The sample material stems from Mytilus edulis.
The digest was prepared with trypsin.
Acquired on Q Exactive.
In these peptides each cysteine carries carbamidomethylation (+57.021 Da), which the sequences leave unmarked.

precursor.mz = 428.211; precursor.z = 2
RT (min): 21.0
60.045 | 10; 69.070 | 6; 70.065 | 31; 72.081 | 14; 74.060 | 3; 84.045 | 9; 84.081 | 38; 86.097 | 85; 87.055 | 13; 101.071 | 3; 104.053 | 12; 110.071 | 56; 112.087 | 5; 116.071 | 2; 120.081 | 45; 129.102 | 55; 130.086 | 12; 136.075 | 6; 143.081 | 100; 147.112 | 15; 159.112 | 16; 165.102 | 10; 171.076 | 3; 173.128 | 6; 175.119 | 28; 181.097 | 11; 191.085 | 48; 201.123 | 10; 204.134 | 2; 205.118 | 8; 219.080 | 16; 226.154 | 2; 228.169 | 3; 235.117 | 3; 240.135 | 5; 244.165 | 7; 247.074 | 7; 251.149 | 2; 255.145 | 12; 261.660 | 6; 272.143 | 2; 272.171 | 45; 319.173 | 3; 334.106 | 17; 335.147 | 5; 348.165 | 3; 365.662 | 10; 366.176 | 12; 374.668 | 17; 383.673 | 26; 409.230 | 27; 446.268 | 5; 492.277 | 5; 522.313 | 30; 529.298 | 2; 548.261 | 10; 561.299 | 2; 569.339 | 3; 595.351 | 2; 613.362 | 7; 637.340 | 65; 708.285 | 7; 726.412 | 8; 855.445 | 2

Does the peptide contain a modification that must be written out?
No modification to report.

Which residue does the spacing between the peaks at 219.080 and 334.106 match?
With a residue mass of 115.027, aspartate (D) matches the gap of 115.026.

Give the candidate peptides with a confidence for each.
SMDIHPR - strong, 95%

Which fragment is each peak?
175.12 y1
272.17 y2
409.23 y3
522.31 y4
261.66 y4++
637.34 y5
319.17 y5++
219.08 b2
334.11 b3
255.15 y2-NH3
60.05 a1
191.09 a2
235.12 int. HP
247.07 int. MD
251.15 int. IH
366.18 int. DIH
70.07 imm(P)
86.10 imm(L/I)
104.05 imm(M)
110.07 imm(H)
112.09 imm(R-NH3)

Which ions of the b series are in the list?
b2 and b3.

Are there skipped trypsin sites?
No missed cleavages.

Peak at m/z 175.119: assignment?
m/z 175.119 is labelled y1, which refers to the last residue (R), charge 1+.